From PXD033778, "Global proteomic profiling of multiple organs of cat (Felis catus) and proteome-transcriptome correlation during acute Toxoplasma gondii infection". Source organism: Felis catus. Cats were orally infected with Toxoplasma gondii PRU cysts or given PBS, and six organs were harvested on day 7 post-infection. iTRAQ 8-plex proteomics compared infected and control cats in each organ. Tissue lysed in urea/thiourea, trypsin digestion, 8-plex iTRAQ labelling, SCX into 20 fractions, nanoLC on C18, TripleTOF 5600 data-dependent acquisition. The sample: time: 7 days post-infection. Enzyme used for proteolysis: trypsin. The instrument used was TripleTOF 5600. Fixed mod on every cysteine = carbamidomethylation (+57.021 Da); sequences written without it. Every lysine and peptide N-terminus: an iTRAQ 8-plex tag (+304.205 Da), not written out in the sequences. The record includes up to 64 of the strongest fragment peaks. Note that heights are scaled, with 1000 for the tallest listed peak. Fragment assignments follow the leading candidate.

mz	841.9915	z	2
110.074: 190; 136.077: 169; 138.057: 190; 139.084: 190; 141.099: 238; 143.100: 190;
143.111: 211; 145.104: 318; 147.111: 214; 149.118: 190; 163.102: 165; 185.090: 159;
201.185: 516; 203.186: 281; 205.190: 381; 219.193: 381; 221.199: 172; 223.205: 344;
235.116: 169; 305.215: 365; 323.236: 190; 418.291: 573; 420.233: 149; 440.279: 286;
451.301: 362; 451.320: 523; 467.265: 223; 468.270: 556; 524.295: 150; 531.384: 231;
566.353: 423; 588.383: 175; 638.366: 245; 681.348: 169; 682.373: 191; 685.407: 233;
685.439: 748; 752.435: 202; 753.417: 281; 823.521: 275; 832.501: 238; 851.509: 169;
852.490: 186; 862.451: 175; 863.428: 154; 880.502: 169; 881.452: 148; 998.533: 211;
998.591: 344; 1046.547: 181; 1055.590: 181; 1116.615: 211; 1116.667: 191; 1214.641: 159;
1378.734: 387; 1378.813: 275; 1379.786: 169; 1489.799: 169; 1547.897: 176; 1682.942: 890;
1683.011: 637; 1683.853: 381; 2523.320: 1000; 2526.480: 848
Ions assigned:
- y(1) +K, 451.320
- y(2) +H, 588.383
- y(3) +P, 685.439
- y(4) +F, 832.501
- y(7) +ANV, 1116.667
- b(1) +Y, 468.270
- b(4) +VAN, 752.435
- b(5) +V, 851.509
- b(6) +F, 998.591
- b(8)-18, 1214.641
- a(1), 440.279
- parent, 1683.011
- imm H, 110.074
- imm Y, 136.077
- whole tag, 305.215
Rank 1: YVANVFPHK (confidence 0.99)
Mods: only the fixed ones
Precursor error: -4.8 ppm
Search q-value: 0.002
From protein: inorganic diphosphatase (PPA2, A0ABI7ZF46)
Protein positions: 134-142
Protein's organism: Felis catus